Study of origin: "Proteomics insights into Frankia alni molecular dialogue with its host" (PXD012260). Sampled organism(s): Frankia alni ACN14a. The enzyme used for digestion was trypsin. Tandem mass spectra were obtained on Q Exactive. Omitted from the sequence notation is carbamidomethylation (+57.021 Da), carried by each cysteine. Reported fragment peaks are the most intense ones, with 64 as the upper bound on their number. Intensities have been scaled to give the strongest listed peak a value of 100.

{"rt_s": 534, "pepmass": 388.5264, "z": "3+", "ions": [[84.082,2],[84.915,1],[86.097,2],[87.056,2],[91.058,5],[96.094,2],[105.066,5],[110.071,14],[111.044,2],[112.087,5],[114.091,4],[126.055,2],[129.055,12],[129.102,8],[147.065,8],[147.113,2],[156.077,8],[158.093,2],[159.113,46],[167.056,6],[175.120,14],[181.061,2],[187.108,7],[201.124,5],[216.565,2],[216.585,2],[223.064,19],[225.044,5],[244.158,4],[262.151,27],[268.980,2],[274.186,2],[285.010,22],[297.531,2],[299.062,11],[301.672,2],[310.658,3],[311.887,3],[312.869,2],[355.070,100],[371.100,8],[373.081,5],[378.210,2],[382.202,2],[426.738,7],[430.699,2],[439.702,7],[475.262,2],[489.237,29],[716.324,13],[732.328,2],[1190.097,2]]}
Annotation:
112.087,imm R-NH3
158.093,y1-NH3
159.113,a2
175.120,y1
187.108,b2
262.151,y2
310.658,y5^2+
430.699,y7-H2O^2+
439.702,y7^2+
489.237,y8^2+
732.328,y6-NH3
First choice: SVVEESRDSR [99%]
Modifications: none; Molecular formula: C45H78N16O20; Calculated mass: 1162.5578 Da; Precursor mass error: -0.4 ppm; Matched intensity: 32%; Bond coverage: 5 of 9; Protein: ATPase (FRAAL2341, Q0RN99); Measured neutral mass: 1162.557 Da; Residues whose order the peaks leave open: S1-V2, S6-D8